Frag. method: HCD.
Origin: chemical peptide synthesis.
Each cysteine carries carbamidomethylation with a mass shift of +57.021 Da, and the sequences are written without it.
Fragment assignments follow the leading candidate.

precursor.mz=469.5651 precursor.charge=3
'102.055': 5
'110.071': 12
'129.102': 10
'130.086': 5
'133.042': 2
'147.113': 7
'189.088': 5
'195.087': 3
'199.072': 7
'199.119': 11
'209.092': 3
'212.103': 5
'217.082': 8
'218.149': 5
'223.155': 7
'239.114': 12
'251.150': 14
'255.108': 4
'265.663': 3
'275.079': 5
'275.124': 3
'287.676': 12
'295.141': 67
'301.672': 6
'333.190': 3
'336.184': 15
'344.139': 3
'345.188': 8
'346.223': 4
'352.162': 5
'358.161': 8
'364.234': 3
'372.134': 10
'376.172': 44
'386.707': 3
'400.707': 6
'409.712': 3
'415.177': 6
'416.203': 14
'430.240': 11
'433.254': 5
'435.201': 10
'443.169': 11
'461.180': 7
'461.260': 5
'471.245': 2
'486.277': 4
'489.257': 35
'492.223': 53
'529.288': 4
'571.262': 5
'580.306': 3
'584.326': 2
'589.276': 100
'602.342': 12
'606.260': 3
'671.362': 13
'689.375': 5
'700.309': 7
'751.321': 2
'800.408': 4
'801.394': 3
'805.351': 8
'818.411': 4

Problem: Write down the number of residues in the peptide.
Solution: The peptide has 13 residues.

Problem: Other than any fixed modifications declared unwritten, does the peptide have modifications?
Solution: Negative.

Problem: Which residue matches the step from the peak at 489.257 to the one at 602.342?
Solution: Here the gap is 113.085, a match for leucine or isoleucine (L/I) with its residue mass of 113.084.

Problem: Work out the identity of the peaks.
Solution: Imm-E 102.055, Imm-H 110.071, y(1)-H2O+ 129.102, y(1)-NH3+ 130.086, Imm-C(cam) 133.042, y(1)+ 147.113, internal-SE-CO 189.088, internal-SE-H2O 199.072, internal-PGG 212.103, internal-SE 217.082, y(2)+ 218.149, internal-HL-CO 223.155, b(2)+ 239.114, internal-HL 251.150, internal-GGC 275.079, internal-HH 275.124, y(6)++ 295.141, b(5)++ 301.672, b(6)-H2O++ 336.184, b(6)++ 345.188, b(3)-H2O+ 358.161, internal-HLL 364.234, internal-PGGC 372.134, b(3)+ 376.172, b(7)-H2O++ 400.707, b(7)++ 409.712, y(4)+ 435.201, internal-PGGCA 443.169, a(4)+ 461.260, b(4)-H2O+ 471.245, b(4)+ 489.257, y(5)+ 492.223, b(5)-H2O+ 584.326, y(6)+ 589.276, b(5)+ 602.342, b(6)-H2O+ 671.362, b(6)+ 689.375, y(7)-H2O+ 700.309, b(7)-H2O+ 800.408, y(8)+ 805.351, b(7)+ 818.411

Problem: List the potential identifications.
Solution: THHLLSEPGGCAK
Reliability: secure

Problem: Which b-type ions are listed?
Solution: b2, b3, b4, b5, b6 and b7.

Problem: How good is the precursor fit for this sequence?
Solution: Error in ppm: -2.7 (calculated m/z 469.5664).

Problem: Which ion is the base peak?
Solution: The annotation at m/z 589.276 is y(6)+, which stands for the last 6 residues (PGGCAK), charge 1+.

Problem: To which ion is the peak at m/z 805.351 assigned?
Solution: The signal at m/z 805.351 corresponds to y(8)+, namely the last 8 residues (SEPGGCAK), charge 1+.